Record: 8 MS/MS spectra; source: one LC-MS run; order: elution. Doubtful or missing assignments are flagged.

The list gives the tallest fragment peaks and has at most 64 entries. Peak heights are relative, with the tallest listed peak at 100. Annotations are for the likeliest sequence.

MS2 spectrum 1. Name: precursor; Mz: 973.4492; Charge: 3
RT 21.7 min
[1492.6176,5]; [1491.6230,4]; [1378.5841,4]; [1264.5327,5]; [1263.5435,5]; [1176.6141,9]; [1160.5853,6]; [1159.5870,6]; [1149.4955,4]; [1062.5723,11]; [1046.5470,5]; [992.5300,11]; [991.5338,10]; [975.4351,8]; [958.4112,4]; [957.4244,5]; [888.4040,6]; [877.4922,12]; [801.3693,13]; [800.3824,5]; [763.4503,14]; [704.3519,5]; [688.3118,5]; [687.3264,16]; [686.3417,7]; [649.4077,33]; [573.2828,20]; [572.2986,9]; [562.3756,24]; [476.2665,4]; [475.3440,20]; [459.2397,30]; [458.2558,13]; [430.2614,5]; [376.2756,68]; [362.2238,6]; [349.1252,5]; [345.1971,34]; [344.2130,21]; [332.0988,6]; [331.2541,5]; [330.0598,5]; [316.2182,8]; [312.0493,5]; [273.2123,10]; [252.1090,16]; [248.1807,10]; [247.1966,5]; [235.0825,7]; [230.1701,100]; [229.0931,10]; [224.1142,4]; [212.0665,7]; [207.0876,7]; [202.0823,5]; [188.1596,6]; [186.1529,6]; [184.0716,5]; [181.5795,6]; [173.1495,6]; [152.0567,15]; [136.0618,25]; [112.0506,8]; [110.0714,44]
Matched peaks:
376.28	y1
475.34	y2
562.38	y3
649.41	y4
763.45	y5
877.49	y6
991.53	y7
1062.57	y8
1176.61	y9
344.21	b1
459.24	b2
573.28	b3
687.33	b4
801.37	b5
888.40	b6
975.44	b7
1149.50	b9
1263.54	b10
1491.62	b12
1159.59	y9-17
957.42	b7-18
958.41	b7-17
316.22	a1
184.07	internal NS-18
202.08	internal NS
224.11	internal NH-28
229.09	internal NN
252.11	internal NH
110.07	immonium H
230.17	whole tag
992.53	y7 isotope
1160.59	y9-17 isotope
1492.62	b12 isotope
Proposed sequence: (+229.16)-NN(+0.98)NNNSSSSNNNNHNANNNSSVK(+229.16)
ID confidence: very weak, 35%
Not ruled out: (+229.16)-NNN(+0.98)NNSSSSNNNNHNANNNSSVK(+229.16) (very weak, 25%); (+229.16)-N(+0.98)NNNNSSSSNNNNHNANNNSSVK(+229.16) (very weak, 20%); (+229.16)-NNNN(+0.98)NSSSSNNNNHNANNNSSVK(+229.16) (very weak, 10%)
Positional isomers that this scan does not fully resolve.
Source protein: Uncharacterized protein (PF3D7_0706500, C0H4L6)
Taxon: Plasmodium falciparum
Precursor neutral mass: 2917.326 Da

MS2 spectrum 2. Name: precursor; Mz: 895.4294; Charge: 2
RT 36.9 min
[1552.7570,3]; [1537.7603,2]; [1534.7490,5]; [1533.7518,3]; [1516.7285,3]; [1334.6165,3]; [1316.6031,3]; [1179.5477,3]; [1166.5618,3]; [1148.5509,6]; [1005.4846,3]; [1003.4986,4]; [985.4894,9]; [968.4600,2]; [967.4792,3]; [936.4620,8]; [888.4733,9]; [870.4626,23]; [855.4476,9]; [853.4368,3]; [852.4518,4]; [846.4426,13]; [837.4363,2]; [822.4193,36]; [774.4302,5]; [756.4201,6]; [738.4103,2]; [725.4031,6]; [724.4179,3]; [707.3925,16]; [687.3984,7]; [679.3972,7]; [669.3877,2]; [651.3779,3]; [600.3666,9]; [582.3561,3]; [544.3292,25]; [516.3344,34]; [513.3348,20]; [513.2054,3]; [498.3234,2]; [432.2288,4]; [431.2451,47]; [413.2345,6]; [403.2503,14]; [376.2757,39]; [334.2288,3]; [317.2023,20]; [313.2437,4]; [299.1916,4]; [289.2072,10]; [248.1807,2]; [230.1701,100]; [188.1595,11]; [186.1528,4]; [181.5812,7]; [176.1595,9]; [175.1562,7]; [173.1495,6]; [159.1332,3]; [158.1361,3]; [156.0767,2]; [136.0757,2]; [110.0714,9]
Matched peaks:
376.28	y1
513.33	y2
600.37	y3
687.40	y4
774.43	y5
888.47	y6
1003.50	y7
317.20	b1
431.25	b2
544.33	b3
582.36	y3-18
669.39	y4-18
756.42	y5-18
870.46	y6-18
985.49	y7-18
413.23	b2-18
289.21	a1
403.25	a2
516.33	a3
846.44	parent-98(2+)
110.07	immonium H
136.08	immonium Y
230.17	whole tag
Proposed sequence: (+229.16)-SNIY(+79.97)N(+0.98)NSSSHK(+229.16)
ID confidence: strong, 90%
Not ruled out: none found
Source protein: Uncharacterized protein (PF3D7_0822900, Q8IB63)
Taxon: Plasmodium falciparum
Precursor neutral mass: 1788.844 Da

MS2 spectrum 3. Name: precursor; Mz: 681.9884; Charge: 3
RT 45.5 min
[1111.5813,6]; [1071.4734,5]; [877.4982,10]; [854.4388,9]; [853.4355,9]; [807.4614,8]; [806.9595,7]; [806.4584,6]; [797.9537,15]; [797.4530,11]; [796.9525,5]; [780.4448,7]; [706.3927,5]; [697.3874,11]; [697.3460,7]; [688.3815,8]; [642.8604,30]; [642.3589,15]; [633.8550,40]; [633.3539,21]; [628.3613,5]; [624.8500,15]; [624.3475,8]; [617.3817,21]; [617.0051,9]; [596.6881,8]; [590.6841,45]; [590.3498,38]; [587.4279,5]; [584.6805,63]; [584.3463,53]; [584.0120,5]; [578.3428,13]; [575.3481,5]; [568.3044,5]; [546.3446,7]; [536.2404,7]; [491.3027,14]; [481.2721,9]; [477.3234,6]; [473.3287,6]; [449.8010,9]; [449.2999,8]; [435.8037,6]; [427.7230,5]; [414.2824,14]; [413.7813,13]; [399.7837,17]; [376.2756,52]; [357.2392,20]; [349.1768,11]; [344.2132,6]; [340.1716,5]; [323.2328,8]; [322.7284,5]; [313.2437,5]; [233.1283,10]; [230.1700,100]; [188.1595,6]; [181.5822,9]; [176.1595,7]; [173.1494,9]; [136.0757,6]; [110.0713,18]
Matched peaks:
376.28	y1
491.30	y2
628.36	y3
587.43	b1
322.73	b2(2+)
697.39	y4-98
357.24	b3-98(2+)
413.78	b4-98(2+)
449.30	b5-98(2+)
110.07	immonium H
230.17	whole tag
414.28	b4-98(2+) isotope
449.80	b5-98(2+) isotope
Proposed sequence: (+229.16)-K(+229.16)GS(+79.97)IASS(+79.97)S(+79.97)HDK(+229.16)
ID confidence: moderate, 75%
Not ruled out: (+229.16)-K(+229.16)GS(+79.97)IAS(+79.97)SS(+79.97)HDK(+229.16) (very weak, 15%); (+229.16)-K(+229.16)GS(+79.97)IAS(+79.97)S(+79.97)SHDK(+229.16) (very weak, 5%)
Positional isomers that this scan does not fully resolve.
Source protein: CCAAT-box DNA binding protein subunit B (PF3D7_0618000, C6KT20)
Taxon: Plasmodium falciparum
Precursor neutral mass: 2042.943 Da

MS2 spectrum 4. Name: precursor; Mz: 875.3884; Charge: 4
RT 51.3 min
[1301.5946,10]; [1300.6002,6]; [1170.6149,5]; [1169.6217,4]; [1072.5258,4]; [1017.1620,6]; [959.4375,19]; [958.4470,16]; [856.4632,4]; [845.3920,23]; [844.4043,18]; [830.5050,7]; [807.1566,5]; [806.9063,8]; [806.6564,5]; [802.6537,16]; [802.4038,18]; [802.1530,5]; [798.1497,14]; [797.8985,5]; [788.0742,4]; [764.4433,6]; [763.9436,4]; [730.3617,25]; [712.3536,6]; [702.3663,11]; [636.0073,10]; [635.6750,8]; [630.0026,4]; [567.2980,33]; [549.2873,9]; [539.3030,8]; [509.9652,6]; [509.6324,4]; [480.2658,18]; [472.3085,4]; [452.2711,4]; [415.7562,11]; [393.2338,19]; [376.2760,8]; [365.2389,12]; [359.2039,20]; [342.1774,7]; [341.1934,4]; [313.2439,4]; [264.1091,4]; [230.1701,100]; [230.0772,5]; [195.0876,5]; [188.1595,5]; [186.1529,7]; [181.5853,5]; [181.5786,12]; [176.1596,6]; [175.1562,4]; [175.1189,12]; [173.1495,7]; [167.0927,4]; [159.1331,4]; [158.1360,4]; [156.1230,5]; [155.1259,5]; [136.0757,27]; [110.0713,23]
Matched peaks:
175.12	y1
359.20	y3
830.51	y5
415.76	y5(2+)
393.23	b1
480.27	b2
567.30	b3
730.36	b4
844.40	b5
958.45	b6
1300.60	b9
341.19	y3-18
342.18	y3-17
549.29	b3-18
712.35	b4-18
365.24	a1
452.27	a2
539.30	a3
702.37	a4
167.09	internal GH-28
195.09	internal GH
230.08	internal ND
472.31	internal NK(+229.16)
110.07	immonium H
136.08	immonium Y
230.17	whole tag
Proposed sequence: (+229.16)-YSSYNNLNDGHS(+79.97)DK(+229.16)S(+79.97)S(+79.97)SNNK(+229.16)PSR
ID confidence: very weak, 25%
Not ruled out: (+229.16)-YSSYNNLNDGHS(+79.97)DK(+229.16)SS(+79.97)S(+79.97)NNK(+229.16)PSR (very weak, 20%); (+229.16)-YSSYNNLNDGHS(+79.97)DK(+229.16)S(+79.97)SS(+79.97)NNK(+229.16)PSR (very weak, 20%); (+229.16)-YSSYNNLNDGHSDK(+229.16)S(+79.97)S(+79.97)S(+79.97)NNK(+229.16)PSR (very weak, 20%)
Positional isomers that this scan does not fully resolve.
Source protein: J domain-containing protein (PF3D7_1142100, Q8IHU4)
Taxon: Plasmodium falciparum
Precursor neutral mass: 3497.524 Da

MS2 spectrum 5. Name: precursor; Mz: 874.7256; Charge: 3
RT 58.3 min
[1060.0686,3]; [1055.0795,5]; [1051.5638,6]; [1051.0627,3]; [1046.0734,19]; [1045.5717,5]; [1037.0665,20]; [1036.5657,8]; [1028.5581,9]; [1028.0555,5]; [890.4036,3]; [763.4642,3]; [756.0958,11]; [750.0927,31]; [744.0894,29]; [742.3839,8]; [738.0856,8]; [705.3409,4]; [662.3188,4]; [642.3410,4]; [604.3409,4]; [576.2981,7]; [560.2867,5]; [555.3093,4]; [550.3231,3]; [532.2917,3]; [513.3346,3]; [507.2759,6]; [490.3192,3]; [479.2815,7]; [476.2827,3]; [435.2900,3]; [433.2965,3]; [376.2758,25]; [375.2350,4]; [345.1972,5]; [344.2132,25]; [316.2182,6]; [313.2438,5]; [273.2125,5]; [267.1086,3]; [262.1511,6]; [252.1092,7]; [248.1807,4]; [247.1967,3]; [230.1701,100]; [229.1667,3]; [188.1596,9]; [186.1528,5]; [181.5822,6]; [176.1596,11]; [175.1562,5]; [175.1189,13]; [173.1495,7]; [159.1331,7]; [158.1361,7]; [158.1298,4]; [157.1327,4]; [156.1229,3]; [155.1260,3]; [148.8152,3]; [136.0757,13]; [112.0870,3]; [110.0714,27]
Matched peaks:
175.12	y1
262.15	y2
375.24	y3
476.28	y4
604.34	y5
344.21	b1
507.28	b2
576.30	b3-98
705.34	b4-98
316.22	a1
479.28	a2
112.09	immonium R-17
136.08	immonium Y
230.17	whole tag
Proposed sequence: (+229.16)-NYS(+79.97)ES(+79.97)K(+229.16)K(+229.16)S(+79.97)S(+79.97)QTISR
ID confidence: moderate, 80%
Not ruled out: none found
Precursor neutral mass: 2621.155 Da

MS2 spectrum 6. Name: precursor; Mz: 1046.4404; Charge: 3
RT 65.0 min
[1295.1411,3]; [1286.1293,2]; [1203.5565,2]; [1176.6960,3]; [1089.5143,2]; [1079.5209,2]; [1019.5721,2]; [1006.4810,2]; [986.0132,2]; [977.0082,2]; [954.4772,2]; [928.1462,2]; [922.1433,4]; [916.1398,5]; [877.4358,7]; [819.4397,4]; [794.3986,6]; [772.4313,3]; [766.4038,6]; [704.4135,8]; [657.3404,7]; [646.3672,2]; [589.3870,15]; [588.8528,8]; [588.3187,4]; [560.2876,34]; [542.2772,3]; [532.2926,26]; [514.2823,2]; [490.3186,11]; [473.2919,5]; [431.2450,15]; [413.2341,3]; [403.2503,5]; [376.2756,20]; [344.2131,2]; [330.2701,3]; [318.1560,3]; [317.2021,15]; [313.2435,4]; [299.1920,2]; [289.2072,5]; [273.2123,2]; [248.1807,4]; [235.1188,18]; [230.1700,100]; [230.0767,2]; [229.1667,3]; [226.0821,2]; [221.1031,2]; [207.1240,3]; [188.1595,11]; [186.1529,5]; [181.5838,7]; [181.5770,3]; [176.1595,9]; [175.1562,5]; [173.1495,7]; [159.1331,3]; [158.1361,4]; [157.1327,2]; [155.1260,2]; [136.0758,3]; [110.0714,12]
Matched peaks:
376.28	y1
490.32	y2
589.39	y3
704.41	y4
819.44	y5
1176.70	y6
588.85	y6(2+)
646.37	y7(2+)
317.20	b1
431.25	b2
560.29	b3
657.34	b4
794.40	b5
473.29	y2-17
413.23	b2-18
542.28	b3-18
877.44	b6-98
1006.48	b7-98
289.21	a1
403.25	a2
532.29	a3
766.40	a5
207.12	internal PH-28
235.12	internal PH
588.32	internal DK(+229.16)D
110.07	immonium H
230.17	whole tag
Proposed sequence: (+229.16)-SNEPHT(+79.97)ET(+79.97)NS(+79.97)S(+79.97)IDK(+229.16)DDVNK(+229.16)
ID confidence: very strong, 98%
Not ruled out: none found
Source protein: Multidrug resistance protein 2 (PF3D7_1447900, Q8IKZ6)
Taxon: Plasmodium falciparum
Precursor neutral mass: 3136.299 Da

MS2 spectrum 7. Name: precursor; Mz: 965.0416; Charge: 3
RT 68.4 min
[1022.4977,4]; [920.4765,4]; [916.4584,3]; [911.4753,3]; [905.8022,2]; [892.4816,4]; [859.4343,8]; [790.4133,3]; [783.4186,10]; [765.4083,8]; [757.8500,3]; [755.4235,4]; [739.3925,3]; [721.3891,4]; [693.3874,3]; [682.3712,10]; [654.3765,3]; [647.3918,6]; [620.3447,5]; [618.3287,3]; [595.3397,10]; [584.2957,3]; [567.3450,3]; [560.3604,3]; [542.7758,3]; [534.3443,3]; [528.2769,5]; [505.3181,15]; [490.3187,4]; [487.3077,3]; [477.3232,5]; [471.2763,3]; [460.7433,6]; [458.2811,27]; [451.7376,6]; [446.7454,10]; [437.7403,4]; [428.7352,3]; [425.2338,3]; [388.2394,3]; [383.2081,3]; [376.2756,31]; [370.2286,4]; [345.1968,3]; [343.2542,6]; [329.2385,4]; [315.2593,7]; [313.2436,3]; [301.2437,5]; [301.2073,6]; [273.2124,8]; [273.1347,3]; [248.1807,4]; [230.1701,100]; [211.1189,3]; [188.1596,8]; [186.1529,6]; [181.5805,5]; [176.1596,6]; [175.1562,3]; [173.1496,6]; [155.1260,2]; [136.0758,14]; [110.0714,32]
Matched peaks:
376.28	y1
505.32	y2
620.34	y3
721.39	y4
343.25	b1
458.28	b2
595.34	b3
682.37	b4
783.42	b5
920.48	b6
460.74	b6(2+)
487.31	y2-18
790.41	y5-98
765.41	b5-18
383.21	b5-18(2+)
451.74	b6-18(2+)
315.26	a1
567.35	a3
654.38	a4
755.42	a5
892.48	a6
110.07	immonium H
136.08	immonium Y
230.17	whole tag
Proposed sequence: (+229.16)-IDHSTHYM(+15.99)YSDY(+79.97)S(+79.97)S(+79.97)TDEK(+229.16)
ID confidence: very weak, 10%
Not ruled out: (+229.16)-IDHSTHYM(+15.99)YS(+79.97)DYS(+79.97)S(+79.97)TDEK(+229.16) (very weak, 10%); (+229.16)-IDHSTHYM(+15.99)YS(+79.97)DY(+79.97)SS(+79.97)TDEK(+229.16) (very weak, 10%); (+229.16)-IDHSTHYM(+15.99)Y(+79.97)SDYS(+79.97)S(+79.97)TDEK(+229.16) (very weak, 10%)
Positional isomers that this scan does not fully resolve.
Precursor neutral mass: 2892.103 Da

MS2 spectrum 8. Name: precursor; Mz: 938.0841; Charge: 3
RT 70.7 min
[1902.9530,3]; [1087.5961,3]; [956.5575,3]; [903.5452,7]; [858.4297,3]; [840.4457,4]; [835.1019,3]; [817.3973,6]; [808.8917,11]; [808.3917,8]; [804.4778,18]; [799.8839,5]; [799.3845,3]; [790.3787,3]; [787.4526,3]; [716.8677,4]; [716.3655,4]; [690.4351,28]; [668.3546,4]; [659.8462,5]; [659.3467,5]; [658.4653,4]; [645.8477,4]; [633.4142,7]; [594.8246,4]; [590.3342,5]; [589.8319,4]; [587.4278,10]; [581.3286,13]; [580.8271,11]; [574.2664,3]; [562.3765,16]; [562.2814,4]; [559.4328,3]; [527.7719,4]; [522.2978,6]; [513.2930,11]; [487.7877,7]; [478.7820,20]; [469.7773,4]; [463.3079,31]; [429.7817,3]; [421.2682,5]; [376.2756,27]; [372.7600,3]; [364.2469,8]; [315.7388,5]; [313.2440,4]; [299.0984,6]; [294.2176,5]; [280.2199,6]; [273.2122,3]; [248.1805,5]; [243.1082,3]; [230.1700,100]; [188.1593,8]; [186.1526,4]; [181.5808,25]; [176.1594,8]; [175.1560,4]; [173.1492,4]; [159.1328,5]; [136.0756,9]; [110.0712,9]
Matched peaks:
376.28	y1
463.31	y2
562.38	y3
633.41	y4
690.44	y5
804.48	y6
903.55	y7
587.43	b1
294.22	b1(2+)
658.47	b2
527.77	b5(2+)
787.45	y6-17
1087.60	y9-98
364.25	b3-98(2+)
421.27	b4-98(2+)
956.56	b5-98
478.78	b5-98(2+)
522.30	b6-98(2+)
562.28	b6-18(2+)
559.43	a1
243.11	internal NGA
136.08	immonium Y
230.17	whole tag
Proposed sequence: (+229.16)-K(+229.16)AS(+79.97)NDSY(+79.97)ENS(+79.97)DVNGAVSK(+229.16)
ID confidence: weak, 45%
Not ruled out: (+229.16)-K(+229.16)AS(+79.97)NDS(+79.97)YENS(+79.97)DVNGAVSK(+229.16) (weak, 45%); (+229.16)-K(+229.16)AS(+79.97)NDS(+79.97)Y(+79.97)ENSDVNGAVSK(+229.16) (very weak, 10%)
Positional isomers that this scan does not fully resolve.
Source protein: DnaJ protein, putative (PF3D7_0823800, Q8IB72)
Taxon: Plasmodium falciparum
Precursor neutral mass: 2811.230 Da

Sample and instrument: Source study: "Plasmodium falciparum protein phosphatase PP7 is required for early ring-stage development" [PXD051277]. Origin (species): Plasmodium falciparum 3D7. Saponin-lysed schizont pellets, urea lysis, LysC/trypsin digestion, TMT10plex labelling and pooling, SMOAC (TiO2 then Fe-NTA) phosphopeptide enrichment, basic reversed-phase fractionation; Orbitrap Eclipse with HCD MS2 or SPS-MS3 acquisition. Conditions of this sample: strain: 3D7 DiCre PP7-HA:loxP; material: schizonts (saponin-lysed parasite pellet); medium: RPMI 1640 with Albumax II in human erythrocytes; extract: SMOAC phosphopeptide enrichment, basic reversed-phase fractionation; tmt channels: vehicle (DMSO) vs rapamycin-induced PP7 disruption, 5 each; fraction: fraction 4. Protein digestion was performed with trypsin. Fragmentation: HCD; instrument: Orbitrap Eclipse.